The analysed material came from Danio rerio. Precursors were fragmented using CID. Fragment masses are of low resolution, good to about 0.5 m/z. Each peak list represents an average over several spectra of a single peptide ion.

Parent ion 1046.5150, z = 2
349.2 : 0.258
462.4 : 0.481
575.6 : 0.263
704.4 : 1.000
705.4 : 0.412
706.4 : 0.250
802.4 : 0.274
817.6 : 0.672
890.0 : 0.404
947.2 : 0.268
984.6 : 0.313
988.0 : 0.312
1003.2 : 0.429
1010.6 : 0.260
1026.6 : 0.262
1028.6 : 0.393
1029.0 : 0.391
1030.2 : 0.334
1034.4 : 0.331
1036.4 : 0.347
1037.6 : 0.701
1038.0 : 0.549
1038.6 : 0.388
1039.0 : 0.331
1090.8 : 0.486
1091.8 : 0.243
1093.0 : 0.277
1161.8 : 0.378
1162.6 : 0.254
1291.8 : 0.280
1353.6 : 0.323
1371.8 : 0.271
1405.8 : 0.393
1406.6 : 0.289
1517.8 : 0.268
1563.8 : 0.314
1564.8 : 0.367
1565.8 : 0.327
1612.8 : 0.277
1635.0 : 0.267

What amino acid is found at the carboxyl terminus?
Arginine, R.

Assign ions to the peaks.
  349.2 y3
  462.4 y4
  575.6 y5
  704.4 y6
  705.4 y6 13C
  802.4 b9
  817.6 y7
  890.0 y17^2
  984.6 b11-18
  1037.6 p-18^2
  1090.8 y9
  1091.8 y9 13C
  1161.8 y10
  1405.8 y12
  1517.8 b15
  1563.8 y14
  1564.8 y14 13C
  1612.8 b16-18
  1635.0 y15

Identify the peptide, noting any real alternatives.
EAISGAGTDEAC[+57.0215]LIEILSSR
Assignment confidence: high